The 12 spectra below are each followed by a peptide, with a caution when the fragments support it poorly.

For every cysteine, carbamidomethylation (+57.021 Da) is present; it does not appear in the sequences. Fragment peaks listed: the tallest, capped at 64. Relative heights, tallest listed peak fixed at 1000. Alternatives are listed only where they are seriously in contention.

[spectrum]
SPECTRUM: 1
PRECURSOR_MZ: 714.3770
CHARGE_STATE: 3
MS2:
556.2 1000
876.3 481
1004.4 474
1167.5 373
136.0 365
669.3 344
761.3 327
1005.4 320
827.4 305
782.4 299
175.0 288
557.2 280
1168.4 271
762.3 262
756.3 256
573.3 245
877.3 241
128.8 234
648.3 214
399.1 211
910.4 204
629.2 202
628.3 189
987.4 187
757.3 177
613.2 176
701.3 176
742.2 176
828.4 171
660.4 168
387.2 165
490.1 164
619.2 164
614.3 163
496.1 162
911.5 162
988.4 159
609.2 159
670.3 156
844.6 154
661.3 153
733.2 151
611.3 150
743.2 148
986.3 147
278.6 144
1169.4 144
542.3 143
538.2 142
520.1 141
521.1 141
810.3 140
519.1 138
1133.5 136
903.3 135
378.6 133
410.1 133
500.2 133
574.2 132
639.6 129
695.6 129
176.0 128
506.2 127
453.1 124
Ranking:
1) AFKPLAQAFYQDTSWLVR, probability 99%
Monoisotopic mass: 2140.1106 Da
Matched intensity: 44%
Interpreted peaks:
136.0: imm. Y
175.0: y1
378.6: b7(2+)
387.2: y3
556.2: y4-NH3
573.3: y4
628.3: b6
660.4: y5
756.3: b7
761.3: y6
827.4: b8
828.4: b8 M+1
876.3: y7
877.3: y7 M+1
987.4: y8-NH3
1004.4: y8
1005.4: y8 M+1
1167.5: y9
1168.4: y9 M+1

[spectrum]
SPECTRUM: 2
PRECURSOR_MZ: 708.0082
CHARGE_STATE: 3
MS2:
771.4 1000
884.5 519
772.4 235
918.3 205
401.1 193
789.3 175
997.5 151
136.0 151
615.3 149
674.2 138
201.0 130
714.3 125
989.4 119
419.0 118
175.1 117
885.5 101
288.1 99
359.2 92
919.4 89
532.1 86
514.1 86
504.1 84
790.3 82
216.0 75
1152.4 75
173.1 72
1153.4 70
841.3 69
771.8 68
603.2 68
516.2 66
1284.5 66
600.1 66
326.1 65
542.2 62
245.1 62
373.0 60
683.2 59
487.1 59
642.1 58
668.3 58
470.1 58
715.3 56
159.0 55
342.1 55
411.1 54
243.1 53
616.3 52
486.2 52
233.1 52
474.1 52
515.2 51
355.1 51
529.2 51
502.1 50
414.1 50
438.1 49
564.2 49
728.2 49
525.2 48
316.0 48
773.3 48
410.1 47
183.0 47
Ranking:
1) SQVGGLWLEYAEDAEDAIR, probability 99%
Monoisotopic mass: 2121.0015 Da
Matched intensity: 48%
Interpreted peaks:
136.0: imm. Y
159.0: imm. W
175.1: y1
216.0: b2
288.1: y2
342.1: y3-NH3
355.1: b4-NH3
359.2: y3
401.1: a5
411.1: b5-H2O
474.1: y4
525.2: b6-NH3
542.2: b6
603.2: y5
674.2: y6
728.2: b7
771.4: y7-H2O
789.3: y7
790.3: y7 M+1
841.3: b8
918.3: y8
919.4: y8 M+1
989.4: y9
1152.4: y10

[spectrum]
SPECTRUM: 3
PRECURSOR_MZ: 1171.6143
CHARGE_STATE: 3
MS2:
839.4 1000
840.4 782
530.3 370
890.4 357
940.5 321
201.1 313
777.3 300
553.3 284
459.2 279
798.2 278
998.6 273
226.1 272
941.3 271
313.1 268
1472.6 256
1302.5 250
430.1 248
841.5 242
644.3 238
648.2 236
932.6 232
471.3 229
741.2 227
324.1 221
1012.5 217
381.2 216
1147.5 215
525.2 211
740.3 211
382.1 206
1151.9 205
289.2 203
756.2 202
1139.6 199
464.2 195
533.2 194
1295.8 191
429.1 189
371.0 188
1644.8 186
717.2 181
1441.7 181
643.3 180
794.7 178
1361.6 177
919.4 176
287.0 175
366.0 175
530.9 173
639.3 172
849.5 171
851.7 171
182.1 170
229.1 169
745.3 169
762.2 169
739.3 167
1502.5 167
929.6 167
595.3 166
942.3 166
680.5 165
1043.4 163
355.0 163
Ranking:
1) EVLSPQPSANYDIGLVADGNLGSGFATPVIAIQAK, probability 90%
Monoisotopic mass: 3511.8199 Da
Matched intensity: 25%
Interpreted peaks:
201.1: a2
229.1: b2
324.1: b3-H2O
429.1: b4
459.2: y4
530.3: y5
643.3: y6
680.5: y14(2+)
839.4: y8
940.5: y9
1302.5: y26(2+) or y13
1472.6: y15

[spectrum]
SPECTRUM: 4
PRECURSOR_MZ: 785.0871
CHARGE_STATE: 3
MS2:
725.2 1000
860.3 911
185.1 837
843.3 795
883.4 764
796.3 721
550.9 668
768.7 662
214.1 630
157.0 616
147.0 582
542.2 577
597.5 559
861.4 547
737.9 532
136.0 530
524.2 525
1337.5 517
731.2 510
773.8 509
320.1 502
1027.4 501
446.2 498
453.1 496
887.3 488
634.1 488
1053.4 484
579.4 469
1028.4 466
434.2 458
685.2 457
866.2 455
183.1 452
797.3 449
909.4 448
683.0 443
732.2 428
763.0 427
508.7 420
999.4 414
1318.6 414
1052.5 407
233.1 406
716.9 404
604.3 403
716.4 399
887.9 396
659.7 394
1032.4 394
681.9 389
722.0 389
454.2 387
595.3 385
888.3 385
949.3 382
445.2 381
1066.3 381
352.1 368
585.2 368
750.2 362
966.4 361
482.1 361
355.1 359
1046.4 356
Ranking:
1) QIQPIKDVITGNHLFNICSR, probability 90%
Monoisotopic mass: 2352.2372 Da
Matched intensity: 17%
Interpreted peaks:
214.1: a2
597.5: b11(2+)
659.7: y11(2+)
716.4: y12(2+)
796.3: y6
797.3: y6 M+1
887.3: y15(2+)
909.4: y7
966.4: b17(2+)
1046.4: y8
1318.6: y11

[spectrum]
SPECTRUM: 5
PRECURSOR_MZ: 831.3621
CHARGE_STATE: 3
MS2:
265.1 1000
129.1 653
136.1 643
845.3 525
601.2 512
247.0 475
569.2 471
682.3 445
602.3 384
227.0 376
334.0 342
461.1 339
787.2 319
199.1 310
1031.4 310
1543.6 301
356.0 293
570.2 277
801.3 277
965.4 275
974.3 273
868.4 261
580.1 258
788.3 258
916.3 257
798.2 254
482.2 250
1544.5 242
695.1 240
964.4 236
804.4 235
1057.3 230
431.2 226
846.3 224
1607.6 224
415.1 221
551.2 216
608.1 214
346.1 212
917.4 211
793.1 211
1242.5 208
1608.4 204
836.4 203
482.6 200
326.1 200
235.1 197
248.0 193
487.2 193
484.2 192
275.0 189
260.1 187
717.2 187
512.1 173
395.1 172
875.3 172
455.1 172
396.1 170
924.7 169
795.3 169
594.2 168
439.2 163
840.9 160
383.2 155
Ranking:
1) EYADFMKPEEMM(ox)EYLSSFTK, probability 50%
2) EYADFMKPEEM(ox)MEYLSSFTK, probability 40%
Too few site-determining ions to place the modification firmly.
Interpreted peaks for the leading candidate:
129.1: y1-H2O
136.1: imm. Y
265.1: a2
275.0: b2-H2O
346.1: b3-H2O
395.1: y3
461.1: b4-H2O
482.2: y4
551.2: y5-H2O
569.2: y5
608.1: b5-H2O
682.3: y6
795.3: y13-H2O(2+)
804.4: y13(2+)
845.3: y7
846.3: y7 M+1
868.4: y14(2+)
964.4: b8-H2O
965.4: b8-NH3
974.3: y8
1607.6: y13
1608.4: y13 M+1

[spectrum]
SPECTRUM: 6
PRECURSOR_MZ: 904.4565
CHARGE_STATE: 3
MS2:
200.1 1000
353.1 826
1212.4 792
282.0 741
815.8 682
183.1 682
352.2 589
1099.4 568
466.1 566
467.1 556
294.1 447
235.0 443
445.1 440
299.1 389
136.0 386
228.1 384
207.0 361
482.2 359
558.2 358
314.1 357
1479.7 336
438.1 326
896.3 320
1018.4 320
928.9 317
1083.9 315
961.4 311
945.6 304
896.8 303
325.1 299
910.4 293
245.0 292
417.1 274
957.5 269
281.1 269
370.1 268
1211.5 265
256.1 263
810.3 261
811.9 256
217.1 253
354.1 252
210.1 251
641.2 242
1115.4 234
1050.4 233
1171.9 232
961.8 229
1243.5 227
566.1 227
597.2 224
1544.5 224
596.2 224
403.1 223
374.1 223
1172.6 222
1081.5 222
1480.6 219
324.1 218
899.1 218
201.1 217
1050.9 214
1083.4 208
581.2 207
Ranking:
1) QVAAIMLEALQGEGGIRPGDM(ox)TYFK, probability 90%
Monoisotopic mass: 2710.3459 Da
Matched intensity: 36%
Interpreted peaks:
136.0: imm. Y
200.1: a2
210.1: b2-H2O
228.1: b2
281.1: b3-H2O
282.0: b3-NH3
294.1: y2
299.1: b3
352.2: b4-H2O
353.1: y5(2+) or b4-NH3
370.1: b4
558.2: y4
596.2: b6-H2O
597.2: b6-NH3
910.4: b9-NH3
928.9: y17(2+)
957.5: y8-NH3
1115.4: y20(2+)
1171.9: y21(2+)
1243.5: y10

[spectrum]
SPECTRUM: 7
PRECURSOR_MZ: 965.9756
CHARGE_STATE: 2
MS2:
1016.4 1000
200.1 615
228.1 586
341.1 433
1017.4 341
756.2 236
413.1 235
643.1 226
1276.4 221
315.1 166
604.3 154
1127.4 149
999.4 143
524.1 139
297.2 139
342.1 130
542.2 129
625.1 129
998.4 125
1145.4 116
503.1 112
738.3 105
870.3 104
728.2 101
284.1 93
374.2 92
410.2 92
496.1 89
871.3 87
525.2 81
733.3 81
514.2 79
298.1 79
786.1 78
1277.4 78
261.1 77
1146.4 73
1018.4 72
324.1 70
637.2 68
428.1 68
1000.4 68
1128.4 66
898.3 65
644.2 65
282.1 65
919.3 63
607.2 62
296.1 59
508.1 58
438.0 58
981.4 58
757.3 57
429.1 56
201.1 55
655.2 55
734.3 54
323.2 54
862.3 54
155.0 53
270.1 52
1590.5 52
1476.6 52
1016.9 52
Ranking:
1) NLINSLMEPGEETELNK, probability 99%
Monoisotopic mass: 1929.9354 Da
Matched intensity: 59%
Interpreted peaks:
200.1: a2
228.1: b2
261.1: y2
323.2: b3-H2O
324.1: b3-NH3
341.1: b3
374.2: y3
438.0: b4-NH3
503.1: y4
514.2: a5
524.1: b5-H2O
542.2: b5
604.3: y5
637.2: b6-H2O
655.2: b6
733.3: y6
862.3: y7
898.3: b8-NH3
919.3: y8
998.4: y9-H2O
999.4: y9-NH3
1000.4: y9-NH3 M+1
1016.4: y9
1127.4: y10-H2O
1145.4: y10
1146.4: y10 M+1
1276.4: y11
1277.4: y11 M+1
1476.6: y13
1590.5: y14

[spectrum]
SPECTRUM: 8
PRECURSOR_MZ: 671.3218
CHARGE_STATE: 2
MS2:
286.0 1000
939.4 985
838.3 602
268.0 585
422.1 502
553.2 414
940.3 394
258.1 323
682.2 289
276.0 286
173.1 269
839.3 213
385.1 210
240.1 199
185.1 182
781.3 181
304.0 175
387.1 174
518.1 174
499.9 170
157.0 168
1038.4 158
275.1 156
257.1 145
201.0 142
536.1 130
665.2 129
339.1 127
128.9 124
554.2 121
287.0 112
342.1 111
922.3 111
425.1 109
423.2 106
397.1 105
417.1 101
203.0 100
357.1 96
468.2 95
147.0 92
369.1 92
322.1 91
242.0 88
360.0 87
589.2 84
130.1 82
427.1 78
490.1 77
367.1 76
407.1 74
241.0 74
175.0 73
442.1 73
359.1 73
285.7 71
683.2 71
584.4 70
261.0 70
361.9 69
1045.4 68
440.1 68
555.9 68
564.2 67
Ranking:
1) VMGHEGAGWLER, probability 99%
Monoisotopic mass: 1340.6296 Da
Matched intensity: 23%
Interpreted peaks:
157.0: y1-H2O
175.0: y1
203.0: a2
286.0: y2-H2O
304.0: y2
397.1: a4
407.1: b4-H2O
417.1: y3
425.1: b4
536.1: b5-H2O
584.4: b11(2+)
682.2: b7
683.2: b7 M+1
1038.4: b10

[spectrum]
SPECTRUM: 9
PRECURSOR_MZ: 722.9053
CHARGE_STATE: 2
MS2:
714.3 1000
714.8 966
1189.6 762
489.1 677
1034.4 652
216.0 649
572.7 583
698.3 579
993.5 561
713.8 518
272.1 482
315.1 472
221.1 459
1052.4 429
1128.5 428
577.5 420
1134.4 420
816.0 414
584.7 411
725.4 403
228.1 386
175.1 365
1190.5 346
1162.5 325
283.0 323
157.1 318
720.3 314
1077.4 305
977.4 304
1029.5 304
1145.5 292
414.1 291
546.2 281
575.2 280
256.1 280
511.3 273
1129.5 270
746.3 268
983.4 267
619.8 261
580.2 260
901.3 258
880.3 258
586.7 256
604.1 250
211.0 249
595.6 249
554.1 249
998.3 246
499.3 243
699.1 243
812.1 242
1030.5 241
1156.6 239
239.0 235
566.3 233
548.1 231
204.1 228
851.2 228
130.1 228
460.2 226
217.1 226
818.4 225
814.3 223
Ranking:
1) RVPVSQFTLQNR, probability 90%
Monoisotopic mass: 1443.7946 Da
Matched intensity: 23%
Interpreted peaks:
157.1: y1-H2O
175.1: y1
228.1: a2
239.0: b2-NH3
256.1: b2
511.3: a5
595.6: y10(2+)
714.3: precursor-H2O(2+)
814.3: b7
993.5: y8
1156.6: b10
1189.6: y10
1190.5: y10 M+1

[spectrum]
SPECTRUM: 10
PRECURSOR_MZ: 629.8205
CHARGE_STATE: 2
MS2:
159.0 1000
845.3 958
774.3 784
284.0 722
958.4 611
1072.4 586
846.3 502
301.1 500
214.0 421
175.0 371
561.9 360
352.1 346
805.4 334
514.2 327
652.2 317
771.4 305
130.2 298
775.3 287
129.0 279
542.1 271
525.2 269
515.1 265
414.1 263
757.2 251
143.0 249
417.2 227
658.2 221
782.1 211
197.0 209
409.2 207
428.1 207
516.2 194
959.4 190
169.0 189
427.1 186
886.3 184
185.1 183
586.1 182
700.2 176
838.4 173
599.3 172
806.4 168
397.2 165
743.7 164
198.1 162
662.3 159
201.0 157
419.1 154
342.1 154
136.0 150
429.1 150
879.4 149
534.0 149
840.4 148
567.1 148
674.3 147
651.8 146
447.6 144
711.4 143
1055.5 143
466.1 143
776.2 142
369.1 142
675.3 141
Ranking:
1) WNIAGNWLER, probability 99%
Monoisotopic mass: 1257.6255 Da
Matched intensity: 39%
Interpreted peaks:
175.0: y1
284.0: b2-NH3
301.1: b2
397.2: b3-NH3
414.1: b3
417.2: y3
525.2: b5-NH3
542.1: b5
700.2: y5-NH3
774.3: y6
775.3: y6 M+1
845.3: y7
846.3: y7 M+1
958.4: y8
959.4: y8 M+1
1072.4: y9

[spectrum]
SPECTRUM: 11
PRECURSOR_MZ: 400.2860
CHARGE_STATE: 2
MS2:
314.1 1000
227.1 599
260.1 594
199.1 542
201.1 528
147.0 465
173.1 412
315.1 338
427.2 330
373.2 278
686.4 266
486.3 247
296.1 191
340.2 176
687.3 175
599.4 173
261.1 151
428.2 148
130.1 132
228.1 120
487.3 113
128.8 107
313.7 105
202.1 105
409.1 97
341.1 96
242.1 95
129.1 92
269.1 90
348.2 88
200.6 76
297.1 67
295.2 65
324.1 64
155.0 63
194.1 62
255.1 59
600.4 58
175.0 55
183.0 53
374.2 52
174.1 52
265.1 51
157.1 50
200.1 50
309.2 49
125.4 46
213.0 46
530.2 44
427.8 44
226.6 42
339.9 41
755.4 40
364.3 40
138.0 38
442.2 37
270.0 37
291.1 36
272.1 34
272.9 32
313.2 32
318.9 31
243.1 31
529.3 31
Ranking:
1) LSILIIK, probability 99%
Monoisotopic mass: 798.5579 Da
Matched intensity: 52%
Interpreted peaks:
129.1: y1-H2O
147.0: y1
173.1: a2
183.0: b2-H2O
201.1: b2
242.1: y2-H2O
260.1: y2
296.1: b3-H2O
314.1: b3
373.2: y3
374.2: y3 M+1
409.1: b4-H2O
427.2: b4
486.3: y4
599.4: y5
600.4: y5 M+1
686.4: y6

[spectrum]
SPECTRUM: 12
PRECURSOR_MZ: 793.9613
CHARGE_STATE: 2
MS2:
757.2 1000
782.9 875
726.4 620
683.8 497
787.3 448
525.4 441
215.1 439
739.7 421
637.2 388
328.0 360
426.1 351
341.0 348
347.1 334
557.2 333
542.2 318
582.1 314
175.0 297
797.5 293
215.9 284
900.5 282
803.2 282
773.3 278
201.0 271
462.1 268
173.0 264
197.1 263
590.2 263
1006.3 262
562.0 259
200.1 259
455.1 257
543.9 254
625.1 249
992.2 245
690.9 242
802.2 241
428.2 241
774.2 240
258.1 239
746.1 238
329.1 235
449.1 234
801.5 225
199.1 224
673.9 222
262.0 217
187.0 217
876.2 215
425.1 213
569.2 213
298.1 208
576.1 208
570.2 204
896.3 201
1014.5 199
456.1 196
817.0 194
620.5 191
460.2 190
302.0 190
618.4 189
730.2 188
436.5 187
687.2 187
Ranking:
1) KFNLALLPTELEAK, probability 90%
Monoisotopic mass: 1585.9079 Da
Matched intensity: 14%
Interpreted peaks:
200.1: y2-H2O
201.0: y2-NH3
258.1: b2-H2O
347.1: y3
460.2: y4
557.2: b5-NH3
687.2: b6
787.3: y7
900.5: y8

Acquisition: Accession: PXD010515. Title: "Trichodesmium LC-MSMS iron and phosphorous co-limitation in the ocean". Species of origin: Trichodesmium erythraeum IMS101. The sample: strain: IMS101. Peptides were produced with trypsin as the protease. The experiment used Orbitrap Fusion as its mass spectrometer. The fragment scans are low resolution (about ±0.5 m/z).